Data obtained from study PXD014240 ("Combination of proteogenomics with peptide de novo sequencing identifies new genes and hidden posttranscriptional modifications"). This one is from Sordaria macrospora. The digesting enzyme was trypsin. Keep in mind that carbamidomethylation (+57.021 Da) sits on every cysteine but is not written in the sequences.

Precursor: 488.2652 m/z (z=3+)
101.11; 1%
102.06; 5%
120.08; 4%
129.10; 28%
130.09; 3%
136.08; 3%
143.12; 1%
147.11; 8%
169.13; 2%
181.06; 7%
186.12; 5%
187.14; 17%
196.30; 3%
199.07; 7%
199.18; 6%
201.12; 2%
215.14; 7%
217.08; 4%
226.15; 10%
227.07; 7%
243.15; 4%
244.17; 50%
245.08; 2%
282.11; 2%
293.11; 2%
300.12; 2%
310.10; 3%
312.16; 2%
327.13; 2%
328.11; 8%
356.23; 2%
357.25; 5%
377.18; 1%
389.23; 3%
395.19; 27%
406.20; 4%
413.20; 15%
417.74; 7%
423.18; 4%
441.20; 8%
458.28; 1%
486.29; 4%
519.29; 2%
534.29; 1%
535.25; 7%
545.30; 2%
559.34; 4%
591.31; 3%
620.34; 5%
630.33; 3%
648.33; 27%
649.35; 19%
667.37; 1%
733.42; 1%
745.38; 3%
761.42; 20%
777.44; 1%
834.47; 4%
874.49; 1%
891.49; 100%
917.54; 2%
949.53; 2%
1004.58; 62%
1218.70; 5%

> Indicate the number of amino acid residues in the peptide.
Peptide length = 13 residues.

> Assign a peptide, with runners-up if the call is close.
EDTIIGGKYEIPK, almost certain, 99%

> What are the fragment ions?
y1 = 147.11; y2 = 244.17; y3 = 357.25; y4 = 486.29; y5 = 649.35; y6 = 777.44; y6²⁺ = 389.23; y7 = 834.47; y7²⁺ = 417.74; y8 = 891.49; y9 = 1004.58; y10²⁺ = 559.34; y11 = 1218.70; y12²⁺ = 667.37; b2 = 245.08; y1-H2O = 129.10; y1-NH3 = 130.09; y2-H2O = 226.15; b2-H2O = 227.07; b3-H2O = 328.11; b4-H2O = 441.20; a1 = 102.06; a2 = 217.08; int. GK = 186.12; int. TI-CO = 187.14; int. TI = 215.14; int. GGK = 243.15; int. YE = 293.11; int. IGGK = 356.23; int. KYEI = 534.29; imm. K = 101.11; imm. Y = 136.08

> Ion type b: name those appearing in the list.
b2.

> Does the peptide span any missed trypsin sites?
1, namely after K8.

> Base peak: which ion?
The signal at m/z 891.49 corresponds to y8, namely the last 8 residues (GGKYEIPK), charge 1+.

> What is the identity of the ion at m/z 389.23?
Ion y6²⁺ is the peak at m/z 389.23: the last 6 residues (KYEIPK), charge 2+.